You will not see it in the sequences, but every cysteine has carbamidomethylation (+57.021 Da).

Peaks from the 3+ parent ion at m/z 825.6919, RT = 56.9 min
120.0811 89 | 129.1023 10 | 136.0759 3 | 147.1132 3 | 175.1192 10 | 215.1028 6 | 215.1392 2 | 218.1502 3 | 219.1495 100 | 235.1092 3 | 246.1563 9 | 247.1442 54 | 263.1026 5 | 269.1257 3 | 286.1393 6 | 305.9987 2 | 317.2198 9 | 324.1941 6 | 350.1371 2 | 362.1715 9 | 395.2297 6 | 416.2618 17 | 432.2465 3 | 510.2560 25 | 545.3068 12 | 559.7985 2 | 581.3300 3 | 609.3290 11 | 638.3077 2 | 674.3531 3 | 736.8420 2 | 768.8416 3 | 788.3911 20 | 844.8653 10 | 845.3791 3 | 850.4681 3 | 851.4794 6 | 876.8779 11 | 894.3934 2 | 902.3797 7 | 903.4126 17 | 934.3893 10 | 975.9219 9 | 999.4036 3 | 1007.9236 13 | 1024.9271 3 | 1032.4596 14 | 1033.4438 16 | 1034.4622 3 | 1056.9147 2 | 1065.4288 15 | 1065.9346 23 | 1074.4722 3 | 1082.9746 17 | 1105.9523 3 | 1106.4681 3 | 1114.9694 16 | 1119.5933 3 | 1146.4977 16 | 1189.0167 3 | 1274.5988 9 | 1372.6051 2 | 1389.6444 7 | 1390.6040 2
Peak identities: [(175.1192, "y1+"), (246.1563, "y2+"), (416.2618, "y4+"), (545.3068, "y5+"), (674.3531, "y6+"), (788.3911, "y7+"), (903.4126, "y8+"), (1032.4596, "y9+"), (1146.4977, "y10+"), (1274.5988, "y11+"), (1389.6444, "y12+"), (768.8416, "y13++"), (876.8779, "y15++"), (934.3893, "y16++"), (1007.9236, "y17++"), (1065.4288, "y18++"), (1114.9694, "y19++"), (247.1442, "b2+"), (1372.6051, "y12-NH3+"), (975.9219, "y17-CH4SO++"), (999.4036, "y17-NH3++"), (1056.9147, "y18-NH3++"), (1082.9746, "y19-CH4SO++"), (1105.9523, "y19-H2O++"), (1106.4681, "b19-H2O++"), (219.1495, "a2+"), (215.1028, "int VD"), (235.1092, "int DF-CO"), (263.1026, "int DF"), (350.1371, "int FDS"), (362.1715, "int FVD"), (120.0811, "Imm-F"), (1065.9346, "y18++ M+1")]
Hits:
1. VFVDFDSEM(+15.99)DKNEDNEEGIAR | 99%
Chemical formula: C103H155N27O42S | Mass error: -0.2 ppm | Matched intensity: 76% | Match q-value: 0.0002 | Protein: endopeptidase La (CD630_05640, Q189A7) | Position in protein: 405-425 | Taxon: Clostridioides difficile | Stretches of unproven order: V1-F2, S7-E8, G18-I19

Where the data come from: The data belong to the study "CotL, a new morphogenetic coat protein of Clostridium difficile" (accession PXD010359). Species: Clostridioides difficile 630. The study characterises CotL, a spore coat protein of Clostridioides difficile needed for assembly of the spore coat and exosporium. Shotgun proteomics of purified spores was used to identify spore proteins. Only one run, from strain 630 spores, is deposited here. The sample: strain: 630; material: spores; extract: total spore proteins, urea 8 M. The enzyme used for digestion was trypsin. The fragmentation method was HCD, and the measurements were made on Q Exactive HF.